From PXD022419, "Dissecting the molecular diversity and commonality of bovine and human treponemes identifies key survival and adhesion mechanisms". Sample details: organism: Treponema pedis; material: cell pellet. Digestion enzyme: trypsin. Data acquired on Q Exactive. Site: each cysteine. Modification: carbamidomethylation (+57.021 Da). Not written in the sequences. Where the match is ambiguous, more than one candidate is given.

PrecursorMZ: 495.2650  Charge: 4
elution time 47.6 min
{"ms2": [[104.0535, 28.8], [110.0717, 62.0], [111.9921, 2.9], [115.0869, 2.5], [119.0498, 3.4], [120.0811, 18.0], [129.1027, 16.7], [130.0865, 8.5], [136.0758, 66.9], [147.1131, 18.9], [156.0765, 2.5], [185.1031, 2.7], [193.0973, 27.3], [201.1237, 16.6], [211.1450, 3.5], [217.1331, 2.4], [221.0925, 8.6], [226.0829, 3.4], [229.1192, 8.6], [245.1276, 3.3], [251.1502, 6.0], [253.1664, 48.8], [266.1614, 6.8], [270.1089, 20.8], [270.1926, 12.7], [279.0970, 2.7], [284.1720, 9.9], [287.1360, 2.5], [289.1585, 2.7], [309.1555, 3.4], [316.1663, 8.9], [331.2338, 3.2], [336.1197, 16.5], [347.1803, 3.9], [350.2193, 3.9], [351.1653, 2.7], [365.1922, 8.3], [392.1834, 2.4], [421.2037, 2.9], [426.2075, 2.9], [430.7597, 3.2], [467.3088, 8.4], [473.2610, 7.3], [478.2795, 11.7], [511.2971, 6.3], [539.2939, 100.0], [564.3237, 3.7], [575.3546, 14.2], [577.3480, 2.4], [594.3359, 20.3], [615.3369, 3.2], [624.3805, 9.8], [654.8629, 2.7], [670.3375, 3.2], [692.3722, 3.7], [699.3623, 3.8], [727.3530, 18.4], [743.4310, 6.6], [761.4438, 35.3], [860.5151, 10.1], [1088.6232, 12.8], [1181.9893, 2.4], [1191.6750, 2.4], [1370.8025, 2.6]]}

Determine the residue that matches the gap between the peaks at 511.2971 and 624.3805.
The distance between the peaks is 113.0834, which fits the residue mass of leucine or isoleucine (L/I), 113.0841.

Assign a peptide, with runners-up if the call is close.
LRPGDMGYDIVHLNLHK (near certain)

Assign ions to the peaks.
{"147.11": "y1", "284.17": "y2", "511.30": "y4", "624.38": "y5", "761.44": "y6", "860.52": "y7", "430.76": "y7++", "1088.62": "y9", "654.86": "y11++", "270.19": "b2", "539.29": "b5", "670.34": "b6", "727.35": "b7", "129.10": "y1-H2O", "130.09": "y1-NH3", "266.16": "y2-H2O", "253.17": "b2-NH3", "350.22": "b3-NH3", "699.36": "a7", "193.10": "GY-CO internal", "201.12": "DI-CO internal", "221.09": "GY internal", "229.12": "DI internal", "251.15": "HL internal", "270.11": "PGD internal", "279.10": "YD internal", "336.12": "GYD internal", "365.19": "HLN internal", "392.18": "YDI internal", "426.21": "RPGD internal", "478.28": "HLNL internal", "104.05": "imm. M", "110.07": "imm. H", "136.08": "imm. Y"}

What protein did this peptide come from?
Probable glycine dehydrogenase (decarboxylating) subunit 2 (gcvP2, S6A4C1, Treponema pedis), residues 248 to 264.

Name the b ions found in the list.
b2, b5, b6 and b7.

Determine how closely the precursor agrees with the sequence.
Referenced to the computed m/z of 495.2636, the error is +2.7 ppm.